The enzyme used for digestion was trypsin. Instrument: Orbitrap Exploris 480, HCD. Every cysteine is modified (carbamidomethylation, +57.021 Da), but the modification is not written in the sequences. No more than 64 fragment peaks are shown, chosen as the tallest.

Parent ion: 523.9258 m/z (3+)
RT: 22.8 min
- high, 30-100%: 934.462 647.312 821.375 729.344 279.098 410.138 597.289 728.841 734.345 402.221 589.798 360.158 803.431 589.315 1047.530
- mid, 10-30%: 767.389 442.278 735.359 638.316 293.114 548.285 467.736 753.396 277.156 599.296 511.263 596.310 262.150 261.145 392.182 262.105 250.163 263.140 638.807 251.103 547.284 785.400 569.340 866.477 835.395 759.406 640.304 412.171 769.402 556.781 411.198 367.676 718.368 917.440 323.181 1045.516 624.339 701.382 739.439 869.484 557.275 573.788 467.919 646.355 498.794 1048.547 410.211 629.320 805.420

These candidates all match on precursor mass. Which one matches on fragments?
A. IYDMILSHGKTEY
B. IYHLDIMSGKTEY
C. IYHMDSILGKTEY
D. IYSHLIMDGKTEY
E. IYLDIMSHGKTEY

Candidate A: IYDMILSHGKTEY. b and y ions matched in the spectrum: 13 for A, 5 for B, 5 for C, 5 for D and 9 for E.

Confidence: 99%
Peak labels: 251.103: internal-YD-CO, 277.156: b2, 279.098: internal-YD, 293.114: y2-H2O, 323.181: internal-HGK, 360.158: internal-DMI, 367.676: y6 2+, 392.182: b3, 410.138: internal-YDM, 410.211: internal-SHGK, 411.198: y7 2+, 412.171: y3, 467.736: y8 2+, 589.798: y10 2+, 597.289: y5, 647.312: y11 2+, 728.841: y12 2+, 729.344: y12 2+ M+1, 734.345: y6, 821.375: y7, 917.440: y8-NH3, 934.462: y8